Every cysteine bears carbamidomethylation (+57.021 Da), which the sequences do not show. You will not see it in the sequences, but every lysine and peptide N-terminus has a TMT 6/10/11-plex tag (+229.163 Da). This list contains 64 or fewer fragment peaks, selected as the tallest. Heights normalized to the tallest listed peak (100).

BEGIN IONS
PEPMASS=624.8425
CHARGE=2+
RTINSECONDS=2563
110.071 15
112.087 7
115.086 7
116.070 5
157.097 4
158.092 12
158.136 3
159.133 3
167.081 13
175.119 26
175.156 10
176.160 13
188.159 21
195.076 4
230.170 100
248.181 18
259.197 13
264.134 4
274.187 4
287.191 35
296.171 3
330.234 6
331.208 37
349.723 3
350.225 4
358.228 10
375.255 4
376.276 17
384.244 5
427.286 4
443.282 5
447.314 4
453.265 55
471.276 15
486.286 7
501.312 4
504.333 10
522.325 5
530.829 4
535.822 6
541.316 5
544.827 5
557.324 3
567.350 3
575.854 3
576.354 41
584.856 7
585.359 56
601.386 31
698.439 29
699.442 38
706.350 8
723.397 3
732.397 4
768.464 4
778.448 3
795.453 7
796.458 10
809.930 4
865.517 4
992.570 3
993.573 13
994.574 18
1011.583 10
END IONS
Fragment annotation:
mz,ion
376.28,y1 +K
447.31,y2 +A
504.33,y3 +G
601.39,y4 +P
698.44,y5 +P
349.72,y5²⁺
287.19,b1 +G
384.24,b2 +P
453.27,b3-H3PO4
259.20,a1
575.85,parent-H3PO4²⁺
230.17,whole tag
Proposed sequence: GPS(+79.97)PPGAK
Certainty: high
Close rivals: none
Modified residues: phosphorylation on S3
Molecular formula: C47[13C]8H92N11[15N]2O17P
Calculated mass: 1247.6681 Da
Error: +1.9 ppm
Share of listed intensity explained: 36%
Neutral mass: 1247.670 Da
Residues the ladder does not order: none

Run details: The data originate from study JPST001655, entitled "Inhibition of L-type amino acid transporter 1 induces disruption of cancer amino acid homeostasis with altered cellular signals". Source organism: Homo sapiens. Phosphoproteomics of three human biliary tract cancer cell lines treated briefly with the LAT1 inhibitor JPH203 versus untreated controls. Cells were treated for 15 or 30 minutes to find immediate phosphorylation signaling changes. Tryptic phosphopeptides enriched by Fe(III)-IMAC, TMT 10-plex labeled, mixed, high pH C18 fractionated; nano LC-MS/MS on Q Exactive, MS2-based TMT quantitation. Recorded for this sample: material: biliary tract cancer cells; strain: KKU-213; time: 30 min; extract: Fe(III)-IMAC phosphopeptide enrichment. Peptides were generated by digestion with trypsin. Acquisition was done on Q Exactive.